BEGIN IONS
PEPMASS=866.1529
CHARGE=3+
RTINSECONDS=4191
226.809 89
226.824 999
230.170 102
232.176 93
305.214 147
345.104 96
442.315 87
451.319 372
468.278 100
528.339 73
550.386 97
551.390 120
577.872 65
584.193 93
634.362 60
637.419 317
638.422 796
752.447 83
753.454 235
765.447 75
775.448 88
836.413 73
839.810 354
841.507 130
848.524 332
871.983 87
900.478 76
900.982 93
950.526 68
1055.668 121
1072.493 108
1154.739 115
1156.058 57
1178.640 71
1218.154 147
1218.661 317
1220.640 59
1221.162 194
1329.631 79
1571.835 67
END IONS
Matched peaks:
| m/z | ion |
|---|---|
| 451.319 | y1 +K[+304.2071] |
| 442.315 | y2 2+ +K[+304.2071] |
| 1055.668 | y4 +GD |
| 528.339 | y4 2+ |
| 1154.739 | y5 +V |
| 577.872 | y5 2+ |
| 468.278 | b1 +[+304.2071]-Y |
| 1072.493 | b7 |
| 1329.631 | b10 +GSL |
| 305.214 | intact tag |
Leading candidate: [+304.2071]-YTGMEADGSLLVGDK[+304.2071]K[+304.2071] (probable, 90%)
PTMs: a TMTpro tag on the N-terminus, a TMTpro tag on K15 and a TMTpro tag on K16 | Chemical formula: C96[13C]21H193N21[15N]6O35S | Monoisotopic mass: 2595.4400 Da | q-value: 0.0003 | Protein match: Biotin--synthetase (birA, Q6MJL2) | Location: 230-245 | Organism: Bdellovibrio bacteriovorus | Residues the ladder does not order: T2-D7, G8-L10, G13-D14

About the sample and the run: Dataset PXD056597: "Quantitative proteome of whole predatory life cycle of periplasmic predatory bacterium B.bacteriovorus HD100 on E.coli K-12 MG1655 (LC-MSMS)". The sample under study is from Bdellovibrio bacteriovorus HD100. Recorded for this sample: strain: HD100 and K-12 MG1655; material: cell pellet; genotype: wild type; medium: Ca/HEPES buffer. Digestion: trypsin. Instrument: Orbitrap Fusion Lumos.